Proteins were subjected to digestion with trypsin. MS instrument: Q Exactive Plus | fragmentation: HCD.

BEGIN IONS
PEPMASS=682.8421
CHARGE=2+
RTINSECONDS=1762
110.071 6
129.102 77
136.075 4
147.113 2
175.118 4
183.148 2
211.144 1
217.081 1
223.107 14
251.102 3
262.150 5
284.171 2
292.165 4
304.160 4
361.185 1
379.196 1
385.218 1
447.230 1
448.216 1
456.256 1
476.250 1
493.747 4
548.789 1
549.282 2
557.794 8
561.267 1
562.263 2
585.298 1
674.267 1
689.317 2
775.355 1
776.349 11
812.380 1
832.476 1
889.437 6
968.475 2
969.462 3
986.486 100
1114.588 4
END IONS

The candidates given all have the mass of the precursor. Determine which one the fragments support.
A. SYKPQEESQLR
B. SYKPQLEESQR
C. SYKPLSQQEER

Option C: SYKPLSQQEER. Matches (b and y ions) = 9 for A, 9 for B and 12 for C.

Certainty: 99%
Fragment assignments: imm(Y) 136.075; y1 175.118; internal-PL-CO 183.148; internal-PL 211.144; a2 223.107; b2 251.102; internal-YK 292.165; y2 304.160; b3-H2O 361.185; b3 379.196; b4 476.250; y8^2 493.747; y9-H2O^2 548.789; y9-NH3^2 549.282; y9^2 557.794; y5 689.317; y6 776.349; y7 889.437; y8-H2O 968.475; y8-NH3 969.462; y8 986.486; y9 1114.588